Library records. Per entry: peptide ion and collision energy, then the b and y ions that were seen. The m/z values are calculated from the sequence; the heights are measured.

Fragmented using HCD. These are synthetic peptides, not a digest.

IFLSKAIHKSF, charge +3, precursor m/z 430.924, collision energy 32
166.086[95] "y(1)+"
253.118[43] "y(2)+"
259.640[4] "y(4)++"
261.160[73] "b(2)+"
381.213[54] "y(3)+"
415.748[33] "y(7)++"
459.264[82] "y(8)++"
515.806[100] "y(9)++"
518.272[59] "y(4)+"
589.340[70] "y(10)++"
631.356[19] "y(5)+"
660.408[11] "b(6)+"
702.393[51] "y(6)+"
830.488[20] "y(7)+"
917.520[46] "y(8)+"
1030.604[5] "y(9)+"

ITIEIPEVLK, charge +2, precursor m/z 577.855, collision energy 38
147.113[7] "y(1)+"
215.139[43] "b(2)+"
260.197[11] "y(2)+"
293.184[1] "y(5)++"
359.265[16] "y(3)+"
457.266[8] "b(4)+"
488.308[4] "y(4)+"
585.361[100] "y(5)+"
698.445[23] "y(6)+"
827.487[26] "y(7)+"
940.571[14] "y(8)+"
1041.619[7] "y(9)+"

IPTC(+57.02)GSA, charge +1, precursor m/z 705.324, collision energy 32
211.144[20] "b(2)+"
312.192[12] "b(3)+"
394.139[34] "y(4)+"
472.222[9] "b(4)+"
495.187[13] "y(5)+"
529.244[5] "b(5)+"
592.240[100] "y(6)+"
616.276[6] "b(6)+"

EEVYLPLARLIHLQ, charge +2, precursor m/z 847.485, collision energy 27
259.092[15] "b(2)+"
260.160[13] "y(2)+"
358.161[29] "b(3)+"
397.219[23] "y(3)+"
521.224[12] "b(4)+"
530.835[11] "y(9)++"
587.377[13] "y(10)++"
668.909[14] "y(11)++"
717.909[32] "b(12)++"
774.451[35] "b(13)++"
1060.663[100] "y(9)+"
1173.747[13] "y(10)+"
1297.751[23] "b(11)+"

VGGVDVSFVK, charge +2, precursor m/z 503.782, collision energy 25
147.113[6] "y(1)+"
157.097[34] "b(2)+"
214.119[19] "b(3)+"
246.181[4] "y(2)+"
313.187[10] "b(4)+"
393.250[3] "y(3)+"
397.226[2] "y(7)++"
425.737[2] "y(8)++"
428.214[6] "b(5)+"
454.248[3] "y(9)++"
480.282[12] "y(4)+"
527.282[1] "b(6)+"
579.350[12] "y(5)+"
694.377[61] "y(6)+"
761.383[3] "b(8)+"
793.445[7] "y(7)+"
850.467[48] "y(8)+"
860.451[1] "b(9)+"
907.488[100] "y(9)+"

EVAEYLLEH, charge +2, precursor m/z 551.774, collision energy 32
156.077[100] "y(1)+"
229.118[16] "b(2)+"
285.119[30] "y(2)+"
300.155[6] "b(3)+"
398.203[33] "y(3)+"
511.287[29] "y(4)+"
674.351[42] "y(5)+"
803.393[17] "y(6)+"
874.430[43] "y(7)+"

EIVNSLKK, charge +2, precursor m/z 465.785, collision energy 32
147.113[58] "y(1)+"
243.134[50] "b(2)+"
275.208[40] "y(2)+"
295.187[4] "y(5)++"
342.202[2] "b(3)+"
344.721[24] "y(6)++"
388.292[16] "y(3)+"
401.263[7] "y(7)++"
475.324[50] "y(4)+"
543.277[8] "b(5)+"
589.367[91] "y(5)+"
656.361[2] "b(6)+"
688.435[100] "y(6)+"
784.456[3] "b(7)+"
801.519[4] "y(7)+"

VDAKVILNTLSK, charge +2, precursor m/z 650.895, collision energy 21
147.113[3] "y(1)+"
234.145[7] "y(2)+"
286.140[3] "b(3)+"
414.235[6] "b(4)+"
448.277[2] "y(4)+"
508.329[7] "y(9)++"
513.303[14] "b(5)+"
543.848[100] "y(10)++"
562.320[7] "y(5)+"
601.361[7] "y(11)++"
626.387[7] "b(6)+"
675.404[12] "y(6)+"
739.471[4] "b(7)+"
788.488[25] "y(7)+"
887.556[27] "y(8)+"
1015.651[1] "y(9)+"
1067.646[4] "b(10)+"

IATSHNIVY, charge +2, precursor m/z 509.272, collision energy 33
182.081[100] "y(1)+"
185.128[22] "b(2)+"
281.150[16] "y(2)+"
312.659[18] "b(6)++"
369.201[4] "b(7)++"
510.267[10] "b(5)+"
624.310[83] "b(6)+"
645.336[3] "y(5)+"
732.367[3] "y(6)+"
737.394[67] "b(7)+"
833.415[6] "y(7)+"
836.462[14] "b(8)+"

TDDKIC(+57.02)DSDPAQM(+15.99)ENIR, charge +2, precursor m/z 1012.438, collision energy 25
175.119[15] "y(1)+"
460.204[15] "b(4)+"
573.288[46] "b(5)+"
733.319[15] "b(6)+"
846.888[15] "y(14)++"
848.345[31] "b(7)+"
904.401[46] "y(15)++"
974.472[100] "y(8)+"
1050.404[85] "b(9)+"
1089.499[8] "y(9)+"
1176.531[23] "y(10)+"
1291.558[15] "y(11)+"
1451.589[31] "y(12)+"
1564.673[8] "y(13)+"

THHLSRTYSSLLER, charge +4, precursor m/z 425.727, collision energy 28
175.119[17] "y(1)+"
209.126[9] "y(3)++"
239.114[26] "b(2)+"
265.668[3] "y(4)++"
304.162[47] "y(2)+"
332.839[2] "b(8)+++"
361.849[2] "b(9)+++"
376.173[9] "b(3)+"
417.246[100] "y(3)+"
484.756[5] "y(8)++"
487.932[2] "y(12)+++"
489.257[3] "b(4)+"
498.754[10] "b(8)++"
530.330[15] "y(4)+"
533.618[3] "y(13)+++"
542.270[19] "b(9)++"
585.786[41] "b(10)++"
606.323[3] "y(10)++"
617.362[5] "y(5)+"
642.328[4] "b(11)++"

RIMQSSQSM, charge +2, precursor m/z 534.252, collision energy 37
150.058[100] "y(1)+"
237.090[65] "y(2)+"
265.149[8] "b(4)++"
270.192[11] "b(2)+"
308.665[3] "b(5)++"
401.233[49] "b(3)+"
529.292[61] "b(4)+"
616.324[40] "b(5)+"
703.356[61] "b(6)+"
831.414[57] "b(7)+"
918.446[16] "b(8)+"